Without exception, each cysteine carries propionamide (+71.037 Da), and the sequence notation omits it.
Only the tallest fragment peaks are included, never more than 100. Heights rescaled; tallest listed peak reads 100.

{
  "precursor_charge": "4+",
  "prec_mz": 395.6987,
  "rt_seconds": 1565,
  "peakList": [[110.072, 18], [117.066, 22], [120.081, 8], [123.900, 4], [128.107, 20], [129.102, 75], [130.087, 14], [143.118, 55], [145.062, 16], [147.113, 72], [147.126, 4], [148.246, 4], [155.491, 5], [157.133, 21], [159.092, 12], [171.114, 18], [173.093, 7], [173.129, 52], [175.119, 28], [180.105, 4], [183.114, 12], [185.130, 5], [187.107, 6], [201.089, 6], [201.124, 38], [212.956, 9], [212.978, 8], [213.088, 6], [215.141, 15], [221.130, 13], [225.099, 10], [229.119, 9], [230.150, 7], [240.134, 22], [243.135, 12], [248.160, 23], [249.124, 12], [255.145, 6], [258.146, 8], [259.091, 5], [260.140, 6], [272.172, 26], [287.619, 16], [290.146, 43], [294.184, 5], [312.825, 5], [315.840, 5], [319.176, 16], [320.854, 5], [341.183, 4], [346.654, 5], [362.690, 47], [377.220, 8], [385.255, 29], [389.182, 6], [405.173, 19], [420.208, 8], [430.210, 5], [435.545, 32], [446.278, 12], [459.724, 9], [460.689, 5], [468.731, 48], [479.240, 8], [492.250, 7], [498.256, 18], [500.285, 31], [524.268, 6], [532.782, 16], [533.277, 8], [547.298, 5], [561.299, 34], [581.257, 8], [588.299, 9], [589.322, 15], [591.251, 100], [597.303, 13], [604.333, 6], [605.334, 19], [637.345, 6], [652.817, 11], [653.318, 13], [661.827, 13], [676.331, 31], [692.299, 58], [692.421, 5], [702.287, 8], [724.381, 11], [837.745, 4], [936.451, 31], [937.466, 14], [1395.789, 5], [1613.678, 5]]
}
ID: SGLEEKPDSHDIPR
Confidence: almost certain, 99%
Formula: C66H106N20O25
Calculated monoisotopic mass: 1578.7638 Da
Mass error: +1.2 ppm
Share of listed intensity explained: 32%
Bonds covered: 13 of 13
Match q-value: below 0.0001
From protein: Heme A synthase COX15 (COX15, Q08DG6)
Position in protein: 207-220
Fragment assignments: y8^2 = 468.731, y6^2 = 362.690, y4 = 500.285, y8 = 936.451, y3 = 385.255, y1 = 175.119, y2 = 272.172, b3-H2O = 240.134, a2 = 117.066, y13^3 = 498.256, imm H = 110.072, b2 = 145.062, y5^2 = 319.176, y9^2 = 532.782, y10^2 = 597.303, y11^2 = 661.827, y11-NH3^2 = 653.318, y11-H2O^2 = 652.817, y6 = 724.381, y8-H2O^2 = 459.724, y10-H2O^2 = 588.299, y7^2 = 420.208, y12^3 = 479.240, b3 = 258.146, a3 = 230.150, y5 = 637.345, y2-NH3 = 255.145, y9-NH3^2 = 524.268, y8^3 = 312.825, internal KPD = 341.183

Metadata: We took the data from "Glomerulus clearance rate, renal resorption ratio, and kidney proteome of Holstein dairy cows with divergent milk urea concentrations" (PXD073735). The material is from Bos taurus. Sample details: strain: German Holstein; material: kidney cortex and medulla; medium: total mixed ration, 15% crude protein. Digested with trypsin. Spectra from Q Exactive HF.